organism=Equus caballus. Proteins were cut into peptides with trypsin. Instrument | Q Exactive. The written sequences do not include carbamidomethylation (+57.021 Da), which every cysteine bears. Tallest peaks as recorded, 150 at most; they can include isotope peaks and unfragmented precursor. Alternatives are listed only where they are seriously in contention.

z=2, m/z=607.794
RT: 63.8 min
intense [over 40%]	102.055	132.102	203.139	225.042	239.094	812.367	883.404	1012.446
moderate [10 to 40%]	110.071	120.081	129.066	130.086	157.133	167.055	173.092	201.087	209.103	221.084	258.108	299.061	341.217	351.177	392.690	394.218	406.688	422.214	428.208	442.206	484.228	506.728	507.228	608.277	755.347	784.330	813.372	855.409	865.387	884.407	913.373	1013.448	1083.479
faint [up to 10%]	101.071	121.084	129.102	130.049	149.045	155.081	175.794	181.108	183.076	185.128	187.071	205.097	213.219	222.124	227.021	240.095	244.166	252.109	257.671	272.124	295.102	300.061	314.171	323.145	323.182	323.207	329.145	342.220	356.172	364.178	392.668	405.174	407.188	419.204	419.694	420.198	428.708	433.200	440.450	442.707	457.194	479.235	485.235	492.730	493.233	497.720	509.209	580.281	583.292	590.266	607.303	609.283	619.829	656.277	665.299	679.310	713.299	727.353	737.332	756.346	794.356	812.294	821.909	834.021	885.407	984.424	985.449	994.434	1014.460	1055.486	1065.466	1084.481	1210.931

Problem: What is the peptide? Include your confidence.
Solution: {"VGGHAGEFGAEAL": 0.99}

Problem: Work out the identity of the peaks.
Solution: 101.071 AG-CO internal; 102.055 immonium E; 110.071 immonium H; 120.081 immonium F; 121.084 immonium F 13C; 129.066 AG internal; 129.102 a2; 132.102 y1; 173.092 AE-CO internal; 181.108 HA-CO internal; 183.076 AE-H2O internal; 185.128 y2-H2O; 187.071 GE internal; 201.087 AE internal; 203.139 y2; 205.097 FG internal; 209.103 HA internal; 252.109 GGH internal; 258.108 AGE internal; 272.124 AEA internal; 314.171 y3-H2O; 323.145 GGHA internal; 323.182 a4; 329.145 GAEA internal; 351.177 b4; 394.218 a5; 405.174 AGEF internal; 406.688 b9²⁺; 407.188 b9²⁺ 13C; 422.214 b5; 433.200 b10-H2O²⁺; 442.206 b10²⁺; 442.707 b10²⁺ 13C; 479.235 b6; 497.720 b11-H2O²⁺; 506.728 b11²⁺; 507.228 b11²⁺ 13C; 590.266 b7-H2O; 727.353 a8; 737.332 b8-H2O; 755.347 b8; 756.346 b8 13C; 794.356 b9-H2O; 812.367 b9; 813.372 b9 13C; 855.409 a10; 865.387 b10-H2O; 883.404 b10; 884.407 b10 13C; 885.407 b10 13C2; 994.434 b11-H2O; 1012.446 b11; 1013.448 b11 13C; 1014.460 b11 13C2; 1055.486 a12; 1065.466 b12-H2O; 1083.479 b12; 1084.481 b12 13C